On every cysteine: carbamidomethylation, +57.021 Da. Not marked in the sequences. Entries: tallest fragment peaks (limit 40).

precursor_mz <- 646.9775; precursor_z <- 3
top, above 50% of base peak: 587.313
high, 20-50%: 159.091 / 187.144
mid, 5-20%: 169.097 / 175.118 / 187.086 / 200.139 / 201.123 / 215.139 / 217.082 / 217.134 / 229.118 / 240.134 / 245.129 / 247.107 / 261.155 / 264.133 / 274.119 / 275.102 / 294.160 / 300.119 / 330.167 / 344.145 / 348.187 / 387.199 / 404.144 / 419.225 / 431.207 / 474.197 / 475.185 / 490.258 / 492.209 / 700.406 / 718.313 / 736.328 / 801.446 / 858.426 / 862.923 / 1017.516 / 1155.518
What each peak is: [(159.091, "imm. W"), (169.097, "internal AP"), (217.082, "internal SE"), (217.134, "internal PF-CO"), (240.134, "internal PAA"), (245.129, "internal PF"), (261.155, "y(3)+"), (264.133, "a(2)+"), (274.119, "b(2)-H2O+"), (275.102, "b(2)-NH3+"), (294.160, "y(7)++"), (348.187, "y(4)+"), (404.144, "b(3)-NH3+"), (419.225, "y(5)+"), (431.207, "internal PFW"), (474.197, "b(4)-H2O+"), (475.185, "b(4)-NH3+"), (490.258, "y(6)+"), (492.209, "b(4)+"), (587.313, "y(7)+"), (700.406, "y(8)+"), (718.313, "b(6)-H2O+"), (736.328, "b(6)+"), (801.446, "y(9)+"), (1017.516, "y(11)+")]
Likeliest peptide: QYEAPFWSETLPAASGGK - almost certain
PTMs: none
Molecular formula: C89H127N21O28
Theoretical neutral mass: 1937.9159 Da
Precursor error: -2.7 ppm
Matched intensity: 71%
Backbone bonds with an ion: 10 of 17
From protein: TRAP transporter, periplasmic protein (SPO1112, Q5LUE2)
Location: 37-54
Order not fixed by the main ion series: Q1-A4, P5-F6, S8-E9, G16-K18
Probable co-eluting peptide: TLDLDLICHGDSVLPDR (3+, m/z 646.99): y(1)+ 175.118, b(2)+ 215.139, b(3)+ 330.167, y(3)+ 387.199, y(8)+ 858.426, y(10)+ 1155.518

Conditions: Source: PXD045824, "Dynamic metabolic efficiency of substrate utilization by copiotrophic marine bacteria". Organisms in this study: Alteromonas macleodii and Ruegeria pomeroyi DSS-3. Experimental condition: strain: DSS-3; material: cells; medium: acetate. enzyme=trypsin. Spectra from Orbitrap Fusion.